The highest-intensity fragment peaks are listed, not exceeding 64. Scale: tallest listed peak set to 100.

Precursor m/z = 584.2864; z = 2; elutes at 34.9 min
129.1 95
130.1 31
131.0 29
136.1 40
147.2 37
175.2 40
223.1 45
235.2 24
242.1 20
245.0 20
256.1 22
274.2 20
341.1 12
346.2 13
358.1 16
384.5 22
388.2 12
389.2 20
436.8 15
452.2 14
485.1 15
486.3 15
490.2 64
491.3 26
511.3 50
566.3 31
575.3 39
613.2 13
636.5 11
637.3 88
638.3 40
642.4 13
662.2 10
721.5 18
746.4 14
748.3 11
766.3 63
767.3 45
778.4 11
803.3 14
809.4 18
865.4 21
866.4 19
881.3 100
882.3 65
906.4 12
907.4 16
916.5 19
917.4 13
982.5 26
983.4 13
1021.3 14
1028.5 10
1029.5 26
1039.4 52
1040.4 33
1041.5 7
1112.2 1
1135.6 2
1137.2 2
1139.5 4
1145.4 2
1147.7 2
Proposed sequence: GAGTDEFTLTR
Conf.: 99%
PTMs: none; Molecular formula: C49H78N14O19; Monoisotopic mass: 1166.5568 Da; Precursor error: +1.3 ppm; Cleavages seen: 8 of 10; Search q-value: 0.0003; Residues whose order the peaks leave open: G1-A2, L9-T10
Explained peaks: 175.2: y1 | 389.2: y3 | 490.2: y4 | 637.3: y5 | 766.3: y6 | 881.3: y7 | 982.5: y8 | 1039.4: y9 | 129.1: b2 | 748.3: y6-H2O | 575.3: parent-H2O²⁺ | 491.3: y4+i | 638.3: y5+i | 882.3: y7+i | 983.4: y8+i | 1040.4: y9+i

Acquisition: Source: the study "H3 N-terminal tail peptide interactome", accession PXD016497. The analysed material came from Xenopus laevis. Recorded for this sample: material: egg extract; extract: biotinylated H3.3 N-terminal tail peptide pull-down, streptavidin beads. Digestion enzyme: trypsin. The mass spectrometer used was Orbitrap Fusion, with HCD as the fragmentation method. Fragment masses are of low resolution, good to about 0.5 m/z.